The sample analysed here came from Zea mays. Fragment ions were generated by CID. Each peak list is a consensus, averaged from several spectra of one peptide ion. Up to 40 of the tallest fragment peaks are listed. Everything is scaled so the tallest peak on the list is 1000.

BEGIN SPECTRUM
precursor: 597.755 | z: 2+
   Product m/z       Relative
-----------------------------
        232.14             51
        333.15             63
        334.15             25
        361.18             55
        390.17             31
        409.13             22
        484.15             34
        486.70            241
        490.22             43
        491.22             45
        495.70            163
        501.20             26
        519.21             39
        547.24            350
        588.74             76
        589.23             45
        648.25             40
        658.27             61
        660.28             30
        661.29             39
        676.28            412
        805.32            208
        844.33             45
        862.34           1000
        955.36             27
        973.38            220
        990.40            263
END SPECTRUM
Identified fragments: 232.14 (y2), 361.18 (y3), 490.22 (y4), 547.24 (y5), 676.28 (y6), 805.32 (y7), 862.34 (y8), 990.40 (y9), 495.70 (y9(2+)), 333.15 (b3), 390.17 (b4), 519.21 (b5), 648.25 (b6), 658.27 (y6-H2O), 844.33 (y8-H2O), 973.38 (y9-NH3), 486.70 (y9-H2O(2+)), 501.20 (b5-H2O), 491.22 (a5), 588.74 (prec-H2O(2+)), 589.23 (prec-NH3(2+))
Rank 1: GFQGEEGEEGR (99%)
PTMs: none; Formula: C48H71N15O21; Cleavages seen: 8 of 10